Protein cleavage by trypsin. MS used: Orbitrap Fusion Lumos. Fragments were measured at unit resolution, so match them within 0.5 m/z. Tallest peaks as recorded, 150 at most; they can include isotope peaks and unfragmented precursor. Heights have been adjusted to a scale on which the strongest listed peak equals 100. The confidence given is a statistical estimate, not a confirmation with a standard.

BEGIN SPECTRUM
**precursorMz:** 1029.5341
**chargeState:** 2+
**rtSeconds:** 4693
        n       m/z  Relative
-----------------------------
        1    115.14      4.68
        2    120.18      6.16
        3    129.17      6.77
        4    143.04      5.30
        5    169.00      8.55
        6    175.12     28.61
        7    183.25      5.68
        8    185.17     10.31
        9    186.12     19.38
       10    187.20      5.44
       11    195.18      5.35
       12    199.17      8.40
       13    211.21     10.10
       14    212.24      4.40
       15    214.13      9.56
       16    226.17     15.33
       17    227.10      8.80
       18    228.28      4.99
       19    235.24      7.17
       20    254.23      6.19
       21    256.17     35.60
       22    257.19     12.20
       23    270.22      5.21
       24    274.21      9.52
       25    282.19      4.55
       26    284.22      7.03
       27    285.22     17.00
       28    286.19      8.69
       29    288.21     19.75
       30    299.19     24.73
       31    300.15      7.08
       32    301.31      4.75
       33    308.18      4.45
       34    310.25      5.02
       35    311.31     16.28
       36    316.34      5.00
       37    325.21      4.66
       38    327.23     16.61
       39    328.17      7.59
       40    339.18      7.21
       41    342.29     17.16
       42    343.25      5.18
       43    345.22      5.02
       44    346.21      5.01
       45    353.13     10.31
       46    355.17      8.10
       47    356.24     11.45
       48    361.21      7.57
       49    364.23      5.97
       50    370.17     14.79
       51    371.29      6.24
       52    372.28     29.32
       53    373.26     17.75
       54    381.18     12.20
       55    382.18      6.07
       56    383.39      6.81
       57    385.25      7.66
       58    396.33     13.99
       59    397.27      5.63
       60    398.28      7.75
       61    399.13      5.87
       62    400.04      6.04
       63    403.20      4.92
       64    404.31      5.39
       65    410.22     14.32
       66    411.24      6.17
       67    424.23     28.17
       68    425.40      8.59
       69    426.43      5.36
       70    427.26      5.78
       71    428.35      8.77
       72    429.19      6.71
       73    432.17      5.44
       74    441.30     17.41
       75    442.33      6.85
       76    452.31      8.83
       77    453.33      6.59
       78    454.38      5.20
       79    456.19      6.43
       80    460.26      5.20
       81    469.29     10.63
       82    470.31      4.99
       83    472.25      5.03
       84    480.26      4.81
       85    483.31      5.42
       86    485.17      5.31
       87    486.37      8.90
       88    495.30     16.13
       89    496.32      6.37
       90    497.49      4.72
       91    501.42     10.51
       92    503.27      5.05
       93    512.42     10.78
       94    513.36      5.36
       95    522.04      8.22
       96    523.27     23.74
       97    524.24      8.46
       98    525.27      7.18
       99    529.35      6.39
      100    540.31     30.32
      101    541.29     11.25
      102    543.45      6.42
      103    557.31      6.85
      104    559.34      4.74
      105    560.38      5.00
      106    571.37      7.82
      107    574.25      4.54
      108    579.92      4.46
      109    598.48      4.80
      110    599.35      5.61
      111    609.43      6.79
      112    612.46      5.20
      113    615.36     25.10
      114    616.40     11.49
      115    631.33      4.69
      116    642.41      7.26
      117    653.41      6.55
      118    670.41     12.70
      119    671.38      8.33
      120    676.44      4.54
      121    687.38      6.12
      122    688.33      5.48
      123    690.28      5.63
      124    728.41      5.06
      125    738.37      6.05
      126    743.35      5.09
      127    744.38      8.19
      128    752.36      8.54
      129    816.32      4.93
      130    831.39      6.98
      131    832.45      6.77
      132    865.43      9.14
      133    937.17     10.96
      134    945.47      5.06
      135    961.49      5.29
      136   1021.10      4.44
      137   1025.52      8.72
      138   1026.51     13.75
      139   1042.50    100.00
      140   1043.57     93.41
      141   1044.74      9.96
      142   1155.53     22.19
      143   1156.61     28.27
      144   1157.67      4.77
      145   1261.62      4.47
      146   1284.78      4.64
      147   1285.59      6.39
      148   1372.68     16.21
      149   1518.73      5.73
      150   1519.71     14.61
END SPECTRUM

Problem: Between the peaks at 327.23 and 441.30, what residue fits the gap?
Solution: For a gap of 114.07, the match is asparagine (N), with residue mass 114.04.

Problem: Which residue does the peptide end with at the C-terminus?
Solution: R = arginine.

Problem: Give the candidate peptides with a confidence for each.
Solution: AALANVFSELPNSENQVVR
Reliability: 99%

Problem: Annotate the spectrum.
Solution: a(2) = 115.14, F immonium = 120.18, b(2) = 143.04, y(1) = 175.12, b(3) = 256.17, y(2) = 274.21, a(4) = 299.19, b(4) = 327.23, y(3)-H2O = 355.17, y(3)-NH3 = 356.24, y(3) = 373.26, b(5)-NH3 = 424.23, b(5)-NH3 13C = 425.40, b(5) = 441.30, b(5) 13C = 442.33, y(4)-H2O = 483.31, y(4) = 501.42, a(6) = 512.42, y(9)^2 = 522.04, b(6)-NH3 = 523.27, b(6)-NH3 13C = 524.24, b(6) = 540.31, b(6) 13C = 541.29, y(5) = 615.36, y(5) 13C = 616.40, b(7)-NH3 = 670.41, b(7) = 687.38, y(6) = 744.38, y(7) = 831.39, y(8) = 945.47, y(9)-NH3 = 1025.52, y(9) = 1042.50, y(10) = 1155.53, y(13) = 1518.73

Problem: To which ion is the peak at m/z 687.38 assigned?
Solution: The identity of the m/z 687.38 peak is b(7): the first 7 residues (AALANVF), charge 1+.

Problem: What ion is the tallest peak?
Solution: Peak at m/z 1042.50, assigned y(9): the last 9 residues (PNSENQVVR), charge 1+.

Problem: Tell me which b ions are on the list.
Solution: b2, b3, b4, b5, b6 and b7.

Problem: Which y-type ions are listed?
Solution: y1, y2, y3, y4, y5, y6, y7, y8, y9, y10 and y13.